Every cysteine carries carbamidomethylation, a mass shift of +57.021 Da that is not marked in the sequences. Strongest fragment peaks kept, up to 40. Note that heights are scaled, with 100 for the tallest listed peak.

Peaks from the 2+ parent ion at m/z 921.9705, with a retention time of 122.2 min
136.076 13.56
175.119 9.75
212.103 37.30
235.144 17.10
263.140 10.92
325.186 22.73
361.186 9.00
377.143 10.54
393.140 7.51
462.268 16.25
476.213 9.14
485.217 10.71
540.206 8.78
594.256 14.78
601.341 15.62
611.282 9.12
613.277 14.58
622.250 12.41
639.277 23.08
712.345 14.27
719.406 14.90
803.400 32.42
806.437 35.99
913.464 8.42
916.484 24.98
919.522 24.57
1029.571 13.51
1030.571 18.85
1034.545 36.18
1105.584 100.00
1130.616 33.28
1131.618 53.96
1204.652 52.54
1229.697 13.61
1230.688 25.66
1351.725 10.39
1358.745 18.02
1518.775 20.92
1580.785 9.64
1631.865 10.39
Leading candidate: VYDNFVADLSSAVSSIR (99%)
Modified residues: none | Mass error: +5.7 ppm | Share of listed intensity explained: 52% | Bond coverage: 10 of 16 | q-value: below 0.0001 | Neutral mass: 1841.926 Da | Order not fixed by the main ion series: V1-Y2, D3-N4, S11-V13, S14-I16
Fragment annotation: 1105.584 [y11]; 1204.652 [y12]; 1034.545 [y10]; 806.437 [y8]; 919.522 [y9]; 639.277 [b5]; 235.144 [a2]; 462.268 [y4]; 719.406 [y7]; 136.076 [Imm-Y]; 622.250 [b5-NH3]; 263.140 [b2]; 377.143 [internal-DNF]; 1351.725 [y13]; 175.119 [y1]; 1580.785 [y15]; 476.213 [internal-DNFV]; 611.282 [a5]; 361.186 [internal-NFV]; 540.206 [internal-YDNF]; 393.140 [internal-YDN]

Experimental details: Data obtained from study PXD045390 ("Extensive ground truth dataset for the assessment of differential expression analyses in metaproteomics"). Peptides were produced with trypsin as the protease. The instrument was Orbitrap Exploris 480, and the fragmentation method was HCD.